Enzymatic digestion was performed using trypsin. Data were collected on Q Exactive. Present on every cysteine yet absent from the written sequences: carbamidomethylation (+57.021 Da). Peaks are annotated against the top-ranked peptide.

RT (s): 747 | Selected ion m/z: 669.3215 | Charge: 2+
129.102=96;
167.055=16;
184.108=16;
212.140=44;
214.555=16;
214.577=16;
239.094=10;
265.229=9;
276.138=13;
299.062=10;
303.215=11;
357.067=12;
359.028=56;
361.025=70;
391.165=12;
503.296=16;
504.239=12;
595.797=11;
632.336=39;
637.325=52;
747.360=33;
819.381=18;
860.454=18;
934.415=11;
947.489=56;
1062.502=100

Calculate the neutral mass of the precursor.
Neutral mass = 2 × (m/z − 1.00728) = 1336.628 Da.

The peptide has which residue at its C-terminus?
Lysine (K)

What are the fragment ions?
y2 +RK = 303.215; y4 +AE = 503.296; y5 +E = 632.336; y6 +D = 747.360; y7 +L = 860.454; y8 +S = 947.489; y9 +D = 1062.502; y10^2 +K = 595.797; b2 +M[+15.9949]K = 276.138; b3 +D = 391.165; y1-H2O = 129.102; b2-CH4SO = 212.140; precursor-CH4SO^2 = 637.325

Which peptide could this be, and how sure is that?
M[+15.9949]KDSLDEAERK
Match confidence: confident, 99%

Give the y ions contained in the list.
y2, y4, y5, y6, y7, y8, y9 and y10.

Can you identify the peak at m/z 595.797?
m/z 595.797 is labelled y10^2, which refers to the last 10 residues (KDSLDEAERK), charge 2+.

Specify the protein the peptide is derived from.
Calreticulin (DPMN_030533, A0A9D4RI67), residues 358 to 368.

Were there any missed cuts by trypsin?
2, namely after K2 and R10.